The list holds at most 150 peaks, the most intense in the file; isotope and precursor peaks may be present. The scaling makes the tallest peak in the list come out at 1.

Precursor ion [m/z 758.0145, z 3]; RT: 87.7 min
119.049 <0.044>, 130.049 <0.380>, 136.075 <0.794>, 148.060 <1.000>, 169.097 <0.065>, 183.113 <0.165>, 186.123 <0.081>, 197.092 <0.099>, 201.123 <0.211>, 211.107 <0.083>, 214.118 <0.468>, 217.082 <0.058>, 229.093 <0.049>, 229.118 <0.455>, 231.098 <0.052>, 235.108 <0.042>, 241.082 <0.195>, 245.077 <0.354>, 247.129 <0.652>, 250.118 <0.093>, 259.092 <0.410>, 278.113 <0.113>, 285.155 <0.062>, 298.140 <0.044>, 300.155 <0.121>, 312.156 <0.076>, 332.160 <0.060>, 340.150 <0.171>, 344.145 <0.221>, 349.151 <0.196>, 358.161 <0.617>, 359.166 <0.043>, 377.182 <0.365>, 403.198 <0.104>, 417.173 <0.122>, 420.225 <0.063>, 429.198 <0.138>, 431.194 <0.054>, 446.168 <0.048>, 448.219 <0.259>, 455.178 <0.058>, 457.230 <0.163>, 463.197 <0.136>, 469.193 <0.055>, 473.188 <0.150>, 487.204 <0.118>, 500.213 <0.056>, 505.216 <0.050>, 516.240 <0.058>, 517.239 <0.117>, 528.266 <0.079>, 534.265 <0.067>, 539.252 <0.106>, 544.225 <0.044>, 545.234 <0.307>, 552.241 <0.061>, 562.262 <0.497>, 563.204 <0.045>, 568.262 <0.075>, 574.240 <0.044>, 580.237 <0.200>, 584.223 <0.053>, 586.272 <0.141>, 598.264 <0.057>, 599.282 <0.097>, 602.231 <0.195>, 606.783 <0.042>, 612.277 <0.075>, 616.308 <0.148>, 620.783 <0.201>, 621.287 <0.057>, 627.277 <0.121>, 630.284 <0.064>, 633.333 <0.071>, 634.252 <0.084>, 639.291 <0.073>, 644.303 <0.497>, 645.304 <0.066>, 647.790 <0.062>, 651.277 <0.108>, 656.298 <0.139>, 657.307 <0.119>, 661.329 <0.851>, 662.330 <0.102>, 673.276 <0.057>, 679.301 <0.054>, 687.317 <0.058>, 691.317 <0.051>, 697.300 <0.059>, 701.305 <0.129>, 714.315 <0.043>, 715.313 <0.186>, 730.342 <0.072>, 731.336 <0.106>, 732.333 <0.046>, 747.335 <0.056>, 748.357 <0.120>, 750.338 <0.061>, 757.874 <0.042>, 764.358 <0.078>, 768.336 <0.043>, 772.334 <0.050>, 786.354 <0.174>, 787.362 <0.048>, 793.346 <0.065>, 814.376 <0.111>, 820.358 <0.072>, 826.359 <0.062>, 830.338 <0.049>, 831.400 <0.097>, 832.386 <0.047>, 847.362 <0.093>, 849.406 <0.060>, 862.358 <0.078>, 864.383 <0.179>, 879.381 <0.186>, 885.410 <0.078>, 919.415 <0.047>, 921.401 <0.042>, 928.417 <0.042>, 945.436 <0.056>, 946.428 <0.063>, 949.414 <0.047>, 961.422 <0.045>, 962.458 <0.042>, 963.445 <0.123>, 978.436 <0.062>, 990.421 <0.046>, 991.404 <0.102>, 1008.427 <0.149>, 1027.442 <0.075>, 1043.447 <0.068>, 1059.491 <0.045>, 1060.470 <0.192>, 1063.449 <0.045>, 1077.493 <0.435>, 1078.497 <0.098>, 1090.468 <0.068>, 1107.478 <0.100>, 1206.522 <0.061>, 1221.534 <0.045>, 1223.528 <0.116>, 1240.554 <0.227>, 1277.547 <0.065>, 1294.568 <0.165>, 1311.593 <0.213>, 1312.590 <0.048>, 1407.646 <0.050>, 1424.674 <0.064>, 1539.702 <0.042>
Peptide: VNYANVSTNNYALDEVEEVE - confident, 99%
Chemical formula: C97H146N24O39
Calculated mass: 2271.0179 Da
Precursor error: +1.7 ppm
Intensity explained: 66%
Bonds covered: 16 of 19
Protein's organism: Pisum sativum
Observed mass: 2271.022 Da
Ions assigned: 148.060 y1, 247.129 y2, 505.216 y4, 214.118 b2, 377.182 b3, 448.219 b4, 562.262 b5, 661.329 b6, 748.357 b7, 849.406 b8, 963.445 b9, 1077.493 b10, 1240.554 b11, 1311.593 b12, 1424.674 b13, 1539.702 b14, 130.049 y1-H2O, 229.118 y2-H2O, 358.161 y3-H2O, 487.204 y4-H2O, 586.272 y5-H2O, 715.313 y6-H2O, 830.338 y7-H2O, 197.092 b2-NH3, 431.194 b4-NH3, 545.234 b5-NH3, 644.303 b6-NH3, 730.342 b7-H2O, 731.336 b7-NH3, 831.400 b8-H2O, 832.386 b8-NH3, 945.436 b9-H2O, 946.428 b9-NH3, 1059.491 b10-H2O, 1060.470 b10-NH3, 1223.528 b11-NH3, 1294.568 b12-NH3, 1407.646 b13-NH3, 186.123 a2, 420.225 a4, 534.265 a5, 633.333 a6, 217.082 internal-DE-CO, 229.093 internal-NN, 231.098 internal-EE-CO, 235.108 internal-YA, 241.082 internal-EE-H2O, 245.077 internal-DE, 250.118 internal-NY-CO, 259.092 internal-EE, 278.113 internal-NY, 285.155 internal-ANV, 300.155 internal-ALD, 344.145 internal-DEV, 349.151 internal-NYA, 417.173 internal-STNN, 429.198 internal-ALDE, 457.230 internal-LDEV, 473.188 internal-DEVE, 136.075 immonium Y, 359.166 y3-H2O iso1, 645.304 b6-NH3 iso1, 662.330 b6 iso1, 732.333 b7-NH3 iso1, 1078.497 b10 iso1, 1312.590 b12 iso1

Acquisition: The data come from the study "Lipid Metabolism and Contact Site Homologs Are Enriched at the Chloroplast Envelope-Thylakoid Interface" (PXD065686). Sampled organism(s): Lathyrus oleraceus. Conditions of this sample: material: chloroplast membrane fraction; extract: sucrose gradient membrane fraction, in-gel tryptic digest. Proteolytic enzyme: trypsin. MS instrument: Orbitrap Eclipse.